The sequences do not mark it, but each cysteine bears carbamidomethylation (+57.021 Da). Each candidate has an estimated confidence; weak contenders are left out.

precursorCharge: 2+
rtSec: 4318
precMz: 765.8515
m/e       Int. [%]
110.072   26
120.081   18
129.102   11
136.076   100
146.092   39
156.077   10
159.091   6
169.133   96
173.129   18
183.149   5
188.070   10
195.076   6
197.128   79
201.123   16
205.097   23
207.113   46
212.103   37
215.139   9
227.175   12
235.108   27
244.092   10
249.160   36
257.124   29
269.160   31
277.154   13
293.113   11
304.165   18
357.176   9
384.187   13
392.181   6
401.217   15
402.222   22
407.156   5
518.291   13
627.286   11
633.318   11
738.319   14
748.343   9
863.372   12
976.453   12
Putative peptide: LYDYLDDDETLR - very high, 99%
Modified residues: none
Chemical formula: C67H99N15O26
Mass error: -0.1 ppm
Explained intensity: 24%
Bond coverage: 7 of 11
Protein match: Thiamine pyrophosphokinase (THI80, P35202)
Residues: 75-86
Order not shown by the fragments: L1-Y2, E9-R12
Ion assignments: 136.08 (immonium Y) | 249.16 (a2) | 277.15 (b2) | 392.18 (b3) | 518.29 (y4) | 633.32 (y5) | 748.34 (y6) | 863.37 (y7) | 976.45 (y8)

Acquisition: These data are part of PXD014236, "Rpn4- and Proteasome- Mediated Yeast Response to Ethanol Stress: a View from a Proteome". The sample material stems from Saccharomyces cerevisiae. Conditions of this sample: medium: YPD. Digestion: trypsin. The mass spectrometer used for acquisition was Q Exactive HF.